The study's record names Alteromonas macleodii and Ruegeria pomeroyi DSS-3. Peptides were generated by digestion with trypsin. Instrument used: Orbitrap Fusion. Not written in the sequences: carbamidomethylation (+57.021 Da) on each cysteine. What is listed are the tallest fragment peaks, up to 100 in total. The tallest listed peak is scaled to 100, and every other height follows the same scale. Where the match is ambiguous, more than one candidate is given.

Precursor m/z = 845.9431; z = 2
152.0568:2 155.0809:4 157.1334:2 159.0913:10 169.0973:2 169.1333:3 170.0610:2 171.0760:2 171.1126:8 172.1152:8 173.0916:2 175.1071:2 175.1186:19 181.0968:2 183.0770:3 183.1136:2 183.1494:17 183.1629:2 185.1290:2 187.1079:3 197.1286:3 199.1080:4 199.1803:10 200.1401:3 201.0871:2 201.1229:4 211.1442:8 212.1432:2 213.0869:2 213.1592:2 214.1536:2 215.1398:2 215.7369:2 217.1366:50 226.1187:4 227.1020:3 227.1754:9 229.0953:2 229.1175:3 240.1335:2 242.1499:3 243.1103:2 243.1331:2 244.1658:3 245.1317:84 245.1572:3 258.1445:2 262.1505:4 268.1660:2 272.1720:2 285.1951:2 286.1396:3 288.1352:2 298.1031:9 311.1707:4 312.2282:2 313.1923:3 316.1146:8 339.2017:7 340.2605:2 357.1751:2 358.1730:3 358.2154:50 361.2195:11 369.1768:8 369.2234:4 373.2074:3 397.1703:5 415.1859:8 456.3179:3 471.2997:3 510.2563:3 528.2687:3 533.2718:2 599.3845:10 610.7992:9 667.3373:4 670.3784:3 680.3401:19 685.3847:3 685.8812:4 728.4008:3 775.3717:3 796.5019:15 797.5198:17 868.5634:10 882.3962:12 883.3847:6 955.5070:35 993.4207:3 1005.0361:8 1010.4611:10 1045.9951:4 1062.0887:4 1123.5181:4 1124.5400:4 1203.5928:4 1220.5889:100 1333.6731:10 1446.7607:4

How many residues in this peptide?
Length: 15 residues.

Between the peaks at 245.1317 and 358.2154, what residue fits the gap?
Delta = 113.0837; match: leucine or isoleucine (L/I) (residue mass 113.0841).

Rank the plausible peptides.
MILLPLQSDFGDVSR [secure, 99%]

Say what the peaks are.
1220.5889: y11 | 245.1317: b2 | 217.1366: a2 | 358.2154: b3 | 680.3401: y6 | 175.1186: y1 | 183.1494: LP-CO internal | 882.3962: y8 | 361.2195: y3 | 1010.4611: y9 | 1333.6731: y12 | 199.1803: IL-CO internal | 610.7992: y11++ | 227.1754: IL internal | 211.1442: LP internal | 339.2017: PLQ internal | 262.1505: y2 | 1446.7607: y13 | 667.3373: y12++ | 993.4207: y9-NH3 | 187.1079: VS internal | 471.2997: b4 | 242.1499: LQ internal | 533.2718: y5 | 340.2605: ILL internal | 169.0973: VS-H2O internal | 214.1536: LQ-CO internal

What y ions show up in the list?
y1, y2, y3, y5, y6, y8, y9, y11, y12 and y13.

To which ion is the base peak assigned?
The ion y11 gives the peak at m/z 1220.5889; it corresponds to the last 11 residues (PLQSDFGDVSR), charge 1+.